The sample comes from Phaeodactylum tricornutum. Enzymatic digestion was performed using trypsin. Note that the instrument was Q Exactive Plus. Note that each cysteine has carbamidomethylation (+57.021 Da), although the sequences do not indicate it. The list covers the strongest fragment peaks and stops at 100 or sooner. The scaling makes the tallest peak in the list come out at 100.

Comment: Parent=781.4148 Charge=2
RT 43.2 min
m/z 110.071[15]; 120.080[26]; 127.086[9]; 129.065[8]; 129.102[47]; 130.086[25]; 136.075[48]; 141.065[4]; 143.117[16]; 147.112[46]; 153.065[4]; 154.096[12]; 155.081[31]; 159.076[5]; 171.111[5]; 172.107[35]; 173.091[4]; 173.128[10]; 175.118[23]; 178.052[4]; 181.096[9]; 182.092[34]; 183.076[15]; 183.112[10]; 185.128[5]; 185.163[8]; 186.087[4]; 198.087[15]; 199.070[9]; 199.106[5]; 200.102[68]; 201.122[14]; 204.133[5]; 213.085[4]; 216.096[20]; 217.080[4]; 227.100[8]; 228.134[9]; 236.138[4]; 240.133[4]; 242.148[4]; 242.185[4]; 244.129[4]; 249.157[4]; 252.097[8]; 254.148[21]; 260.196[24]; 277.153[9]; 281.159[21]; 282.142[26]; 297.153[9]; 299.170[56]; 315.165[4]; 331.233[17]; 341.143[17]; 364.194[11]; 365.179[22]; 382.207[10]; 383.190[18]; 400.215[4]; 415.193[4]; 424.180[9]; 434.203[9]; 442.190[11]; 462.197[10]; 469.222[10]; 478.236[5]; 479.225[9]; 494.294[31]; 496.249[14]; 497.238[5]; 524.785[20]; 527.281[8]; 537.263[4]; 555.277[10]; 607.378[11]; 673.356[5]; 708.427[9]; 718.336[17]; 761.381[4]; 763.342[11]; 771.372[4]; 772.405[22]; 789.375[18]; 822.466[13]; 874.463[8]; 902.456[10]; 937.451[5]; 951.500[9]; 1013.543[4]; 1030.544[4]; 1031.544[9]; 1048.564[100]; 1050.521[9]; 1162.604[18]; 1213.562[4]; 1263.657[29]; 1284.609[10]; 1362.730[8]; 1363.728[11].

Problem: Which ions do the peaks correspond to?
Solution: 147.11 [y1]; 260.20 [y2]; 331.23 [y3]; 494.29 [y4]; 607.38 [y5]; 708.43 [y6]; 822.47 [y7]; 1048.56 [y9]; 524.79 [y9++]; 1162.60 [y10]; 1263.66 [y11]; 1362.73 [y12]; 200.10 [b2]; 299.17 [b3]; 400.22 [b4]; 129.10 [y1-H2O]; 130.09 [y1-NH3]; 242.19 [y2-H2O]; 1030.54 [y9-H2O]; 1031.54 [y9-NH3]; 673.36 [y12-NH3++]; 182.09 [b2-H2O]; 183.08 [b2-NH3]; 281.16 [b3-H2O]; 282.14 [b3-NH3]; 382.21 [b4-H2O]; 383.19 [b4-NH3]; 496.25 [b5-H2O]; 497.24 [b5-NH3]; 1050.52 [b10-H2O]; 1284.61 [b12-H2O]; 172.11 [a2]; 772.41 [parent-H2O++]; 143.12 [internal AV-CO]; 171.11 [internal AV]; 173.13 [internal VT-CO]; 183.11 [internal VT-H2O]; 185.13 [internal AI]; 198.09 [internal TN-H2O]; 199.11 [internal PE-CO]; 201.12 [internal VT]; 216.10 [internal TN]; 227.10 [internal PE]; 249.16 [internal LY-CO]; 277.15 [internal LY]; 297.15 [internal VTN-H2O]; 315.17 [internal VTN]; 341.14 [internal NPE]; 442.19 [internal TNPE]; 555.28 [internal PENTL]; 718.34 [internal PENTLY]; 136.08 [immonium Y]; 1363.73 [y12 13C]

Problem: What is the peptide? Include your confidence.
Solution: QAVTNPENTLYAIK (almost certain)

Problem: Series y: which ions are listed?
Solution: y1, y2, y3, y4, y5, y6, y7, y9, y10, y11 and y12.

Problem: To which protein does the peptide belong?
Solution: Heat shock protein 70 (PTTT1_LOCUS3339, A0A8J9X113), residues 38 to 51.